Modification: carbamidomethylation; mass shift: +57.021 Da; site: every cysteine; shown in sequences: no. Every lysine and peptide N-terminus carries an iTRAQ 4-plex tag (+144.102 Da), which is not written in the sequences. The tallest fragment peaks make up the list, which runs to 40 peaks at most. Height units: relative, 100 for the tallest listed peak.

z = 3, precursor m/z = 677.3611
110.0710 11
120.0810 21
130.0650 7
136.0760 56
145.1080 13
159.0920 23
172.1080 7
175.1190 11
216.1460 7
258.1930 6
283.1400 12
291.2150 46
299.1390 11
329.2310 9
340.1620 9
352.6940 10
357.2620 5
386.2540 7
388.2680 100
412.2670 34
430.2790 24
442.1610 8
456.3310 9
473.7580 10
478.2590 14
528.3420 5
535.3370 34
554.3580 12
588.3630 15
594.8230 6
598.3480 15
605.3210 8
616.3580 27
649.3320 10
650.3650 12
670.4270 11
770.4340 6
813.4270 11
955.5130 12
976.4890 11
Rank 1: ALTWPGQGVYYDFPK [high, 99%]
Monoisotopic mass: 2029.0553 Da
Precursor mass error: +3.0 ppm
Matched intensity: 76%
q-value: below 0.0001
Protein match: Sperm-associated microtubule inner protein 4 (Spmip4, Q9D5Y0)
Residues: 217-231
Species: Mus musculus
Observed mass: 2029.061 Da
Peak assignments: [(388.2680, "y2"), (136.0760, "immonium Y"), (291.2150, "y1"), (412.2670, "b3-H2O"), (535.3370, "y3"), (616.3580, "b4"), (430.2790, "b3"), (159.0920, "immonium W"), (120.0810, "immonium F"), (598.3480, "b4-H2O"), (588.3630, "a4"), (145.1080, "whole tag"), (283.1400, "int PGQ"), (955.5130, "b8"), (650.3650, "y4"), (813.4270, "y5"), (976.4890, "y6"), (329.2310, "b2"), (340.1620, "int PGQG"), (442.1610, "int YYD"), (216.1460, "b1"), (770.4340, "b6")]

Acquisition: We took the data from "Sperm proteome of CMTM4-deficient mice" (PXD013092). The sample comes from Mus musculus. The protein sample was treated with trypsin for digestion. The measurements were made on Q Exactive.